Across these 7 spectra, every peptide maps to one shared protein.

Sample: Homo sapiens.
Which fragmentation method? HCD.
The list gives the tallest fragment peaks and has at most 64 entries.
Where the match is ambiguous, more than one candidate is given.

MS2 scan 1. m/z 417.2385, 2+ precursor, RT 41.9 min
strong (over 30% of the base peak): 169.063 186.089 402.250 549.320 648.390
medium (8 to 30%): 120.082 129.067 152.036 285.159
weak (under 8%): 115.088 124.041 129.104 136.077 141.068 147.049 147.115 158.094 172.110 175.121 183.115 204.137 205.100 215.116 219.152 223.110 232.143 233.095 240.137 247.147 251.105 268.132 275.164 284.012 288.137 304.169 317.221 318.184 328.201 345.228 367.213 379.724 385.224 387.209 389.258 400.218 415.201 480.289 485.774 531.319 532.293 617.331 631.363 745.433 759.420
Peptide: GQVFGLGR
Estimated probability: 0.99
Not ruled out: none found
Peaks accounted for: 120.082: imm(F); 158.094: a2; 169.063: b2-NH3; 175.121: y1; 186.089: b2; 205.100: FG internal; 215.116: y2-NH3; 219.152: VF-CO internal; 232.143: y2; 247.147: VF internal; 268.132: b3-NH3; 275.164: y5++; 285.159: b3; 304.169: VFG internal; 318.184: FGL internal; 328.201: y3-NH3; 345.228: y3; 385.224: y4-NH3; 402.250: y4; 415.201: b4-NH3; 532.293: y5-NH3; 549.320: y5; 631.363: y6-NH3; 648.390: y6; 759.420: y7-NH3

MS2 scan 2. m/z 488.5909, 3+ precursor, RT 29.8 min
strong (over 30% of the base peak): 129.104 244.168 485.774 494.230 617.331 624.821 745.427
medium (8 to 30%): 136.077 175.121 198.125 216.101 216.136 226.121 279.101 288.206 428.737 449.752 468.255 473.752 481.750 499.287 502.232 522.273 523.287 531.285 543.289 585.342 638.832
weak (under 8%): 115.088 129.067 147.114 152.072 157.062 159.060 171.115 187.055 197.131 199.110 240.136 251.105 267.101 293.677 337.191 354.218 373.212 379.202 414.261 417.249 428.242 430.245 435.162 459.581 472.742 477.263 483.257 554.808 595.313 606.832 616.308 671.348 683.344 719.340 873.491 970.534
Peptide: SKYDPQKEAELR
Estimated probability: 0.99
Not ruled out: none found
Peaks accounted for: 136.077: imm(Y); 175.121: y1; 198.125: b2-H2O; 199.110: b2-NH3; 216.136: b2; 226.121: PQ internal; 251.105: YD-CO internal; 279.101: YD internal; 288.206: y2; 354.218: PQK internal; 379.202: b3; 417.249: y3; 428.242: y7-H2O++; 428.737: y7-NH3++; 459.581: y11+++; 477.263: y8-NH3++; 483.257: PQKE internal; 485.774: y8++; 494.230: b4; 543.289: y9++; 616.308: y10-NH3++; 617.331: y5; 624.821: y10++; 683.344: PQKEAE internal; 719.340: b6; 745.427: y6; 873.491: y7; 970.534: y8

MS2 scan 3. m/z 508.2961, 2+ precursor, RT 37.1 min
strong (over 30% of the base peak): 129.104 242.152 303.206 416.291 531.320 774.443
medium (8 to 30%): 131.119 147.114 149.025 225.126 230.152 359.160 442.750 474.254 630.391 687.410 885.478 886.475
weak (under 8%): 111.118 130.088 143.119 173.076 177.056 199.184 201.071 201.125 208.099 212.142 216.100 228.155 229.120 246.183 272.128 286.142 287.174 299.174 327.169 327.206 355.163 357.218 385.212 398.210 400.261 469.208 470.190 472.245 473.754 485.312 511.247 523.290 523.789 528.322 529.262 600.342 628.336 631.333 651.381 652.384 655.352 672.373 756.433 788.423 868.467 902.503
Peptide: LQSGVDIGVK
Estimated probability: 0.99
Not ruled out: none found
Peaks accounted for: 129.104: y1-H2O; 130.088: y1-NH3; 147.114: y1; 201.125: DI-CO internal; 216.100: QS internal; 225.126: b2-NH3; 229.120: DI internal; 242.152: b2; 246.183: y2; 272.128: GVD internal; 286.142: DIG internal; 303.206: y3; 359.160: SGVD internal; 385.212: GVDI internal; 416.291: y4; 442.750: y9-H2O++; 531.320: y5; 630.391: y6; 687.410: y7; 756.433: y8-H2O; 774.443: y8; 885.478: y9-NH3; 902.503: y9

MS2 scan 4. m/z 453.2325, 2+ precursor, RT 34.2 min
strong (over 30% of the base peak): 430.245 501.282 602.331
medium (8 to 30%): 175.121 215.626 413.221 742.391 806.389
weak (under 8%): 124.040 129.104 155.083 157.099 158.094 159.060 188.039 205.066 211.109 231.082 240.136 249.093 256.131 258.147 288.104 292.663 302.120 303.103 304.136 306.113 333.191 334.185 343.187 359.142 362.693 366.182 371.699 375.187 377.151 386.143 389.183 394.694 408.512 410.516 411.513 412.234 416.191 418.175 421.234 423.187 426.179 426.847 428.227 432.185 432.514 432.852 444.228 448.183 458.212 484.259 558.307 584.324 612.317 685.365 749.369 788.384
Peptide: VGM(ox)TAPGTR
Estimated probability: 0.99
Not ruled out: none found
Peaks accounted for: 129.104: a2; 155.083: PG internal; 157.099: b2; 158.094: y1-NH3; 175.121: y1; 205.066: GM(ox) internal; 215.626: y4++; 231.082: M(ox)T-H2O internal; 240.136: b3-CH4SO; 249.093: M(ox)T internal; 256.131: PGT internal; 288.104: GM(ox)T-H2O internal; 292.663: y6-H2O++; 304.136: b3; 306.113: GM(ox)T internal; 333.191: y3; 343.187: y7-CH4SO++; 366.182: y7-H2O++; 375.187: y7++; 377.151: GM(ox)TA internal; 394.694: y8-H2O++; 412.234: y4-H2O; 413.221: y4-NH3; 421.234: precursor-CH4SO++; 430.245: y4; 444.228: precursor-H2O++; 458.212: b5-H2O; 484.259: y5-NH3; 501.282: y5; 584.324: y6-H2O; 602.331: y6; 685.365: y7-CH4SO; 742.391: y8-CH4SO; 749.369: y7; 788.384: y8-H2O; 806.389: y8

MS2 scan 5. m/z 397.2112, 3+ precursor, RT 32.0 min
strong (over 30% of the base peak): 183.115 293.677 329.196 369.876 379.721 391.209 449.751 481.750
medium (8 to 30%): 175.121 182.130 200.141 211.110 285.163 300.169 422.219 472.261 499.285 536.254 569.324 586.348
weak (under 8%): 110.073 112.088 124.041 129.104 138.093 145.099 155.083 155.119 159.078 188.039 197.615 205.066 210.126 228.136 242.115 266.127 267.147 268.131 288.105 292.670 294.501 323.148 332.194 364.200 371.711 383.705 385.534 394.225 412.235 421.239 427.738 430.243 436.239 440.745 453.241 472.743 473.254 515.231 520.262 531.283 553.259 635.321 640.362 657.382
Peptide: QVGM(ox)TAPGTRR
Estimated probability: 0.99
Not ruled out: none found
Peaks accounted for: 112.088: imm(R-NH3); 155.083: PG internal; 159.078: GT internal; 175.121: y1; 200.141: a2; 205.066: GM(ox) internal; 210.126: b2-H2O; 211.110: b2-NH3; 228.136: b2; 267.147: b3-H2O; 268.131: b3-NH3; 285.163: y5-NH3++; 293.677: y5++; 329.196: y6++; 379.721: y7++; 391.209: precursor-H2O+++; 412.235: PGTR internal; 421.239: y8-CH4SO++; 449.751: y9-CH4SO++; 453.241: y8++; 472.743: y9-H2O++; 481.750: y9++; 499.285: y10-CH4SO++; 515.231: b5-H2O; 531.283: y10++; 569.324: y5-NH3; 586.348: y5; 640.362: y6-NH3; 657.382: y6

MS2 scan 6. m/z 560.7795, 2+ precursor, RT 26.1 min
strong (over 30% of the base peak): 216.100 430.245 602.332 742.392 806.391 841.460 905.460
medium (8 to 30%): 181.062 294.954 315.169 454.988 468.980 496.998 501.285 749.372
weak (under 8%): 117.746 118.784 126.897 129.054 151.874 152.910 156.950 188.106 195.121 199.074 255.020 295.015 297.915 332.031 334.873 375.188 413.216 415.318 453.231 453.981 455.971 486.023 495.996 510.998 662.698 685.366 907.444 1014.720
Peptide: SQVGM(ox)TAPGTR
Estimated probability: 0.99
Not ruled out: none found
Peaks accounted for: 188.106: a2; 199.074: b2-NH3; 216.100: b2; 315.169: b3; 375.188: y7++; 413.216: y4-NH3; 430.245: y4; 453.231: y9++; 501.285: y5; 602.332: y6; 685.366: y7-CH4SO; 742.392: y8-CH4SO; 749.372: y7; 806.391: y8; 841.460: y9-CH4SO; 905.460: y9

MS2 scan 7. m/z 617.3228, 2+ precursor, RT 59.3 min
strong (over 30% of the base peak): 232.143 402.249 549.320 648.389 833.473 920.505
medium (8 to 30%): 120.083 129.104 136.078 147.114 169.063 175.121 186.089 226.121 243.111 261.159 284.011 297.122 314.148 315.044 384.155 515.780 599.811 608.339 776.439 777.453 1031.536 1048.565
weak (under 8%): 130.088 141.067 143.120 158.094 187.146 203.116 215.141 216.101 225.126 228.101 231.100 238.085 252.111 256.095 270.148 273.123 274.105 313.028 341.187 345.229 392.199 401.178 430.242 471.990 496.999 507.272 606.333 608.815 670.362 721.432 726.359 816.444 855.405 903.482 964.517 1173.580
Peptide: ANQSGQVFGLGR
Estimated probability: 0.99
Not ruled out: none found
Peaks accounted for: 120.083: imm(F); 158.094: a2; 169.063: b2-NH3; 175.121: y1; 186.089: b2; 216.101: QS internal; 232.143: y2; 243.111: NQ internal; 273.123: QSG internal; 297.122: b3-NH3; 314.148: b3; 345.229: y3; 384.155: b4-NH3; 401.178: b4; 402.249: y4; 515.780: y10-H2O++; 549.320: y5; 608.815: precursor-NH3++; 648.389: y6; 816.444: y8-NH3; 833.473: y8; 903.482: y9-NH3; 920.505: y9; 1031.536: y10-NH3; 1048.565: y10

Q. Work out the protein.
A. Calponin-2 (CNN2, Q99439).

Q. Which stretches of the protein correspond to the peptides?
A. SKYDPQKEAELR (24-35), LQSGVDIGVK (136-145), SQVGMTAPGTR (217-227), QVGMTAPGTRR (218-228), VGMTAPGTR (219-227), ANQSGQVFGLGR (255-266), GQVFGLGR (259-266).

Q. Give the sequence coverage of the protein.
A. That is 46 of 309 residues, so 15%.